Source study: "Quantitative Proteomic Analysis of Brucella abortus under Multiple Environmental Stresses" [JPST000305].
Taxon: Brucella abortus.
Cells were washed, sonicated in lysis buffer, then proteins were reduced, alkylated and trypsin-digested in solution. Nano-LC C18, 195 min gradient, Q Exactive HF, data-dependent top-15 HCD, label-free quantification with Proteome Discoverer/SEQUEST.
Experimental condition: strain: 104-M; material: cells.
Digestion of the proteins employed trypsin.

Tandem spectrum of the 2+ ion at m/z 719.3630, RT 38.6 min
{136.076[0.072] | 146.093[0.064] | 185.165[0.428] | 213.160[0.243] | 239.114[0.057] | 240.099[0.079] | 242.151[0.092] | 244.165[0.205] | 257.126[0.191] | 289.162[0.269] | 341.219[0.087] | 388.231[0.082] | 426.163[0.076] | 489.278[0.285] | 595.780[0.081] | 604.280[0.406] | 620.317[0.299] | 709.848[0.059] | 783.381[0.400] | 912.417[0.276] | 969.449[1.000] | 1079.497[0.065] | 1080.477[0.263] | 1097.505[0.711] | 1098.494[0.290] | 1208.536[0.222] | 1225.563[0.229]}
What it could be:
- VLQQGEYMTVGGR (very strong)
Share of listed intensity explained: 86%; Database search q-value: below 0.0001; Source protein: DNA-binding transcriptional regulator NtrC (ntrC, Q57D21); Organism: Brucella abortus; Precursor neutral mass: 1436.711 Da; Residues whose order the peaks leave open: V1-L2, G11-R13
Marked peaks:
969.449  y9
1097.505  y10
185.165  a2
604.280  y11-H2O²⁺
783.381  y7
620.317  y6
489.278  y5
912.417  y8
289.162  y3
1080.477  y10-NH3
213.160  b2
1225.563  y11
1208.536  y11-NH3
257.126  QQ internal
242.151  LQ internal
341.219  b3
388.231  y4
136.076  immonium Y
1079.497  y10-H2O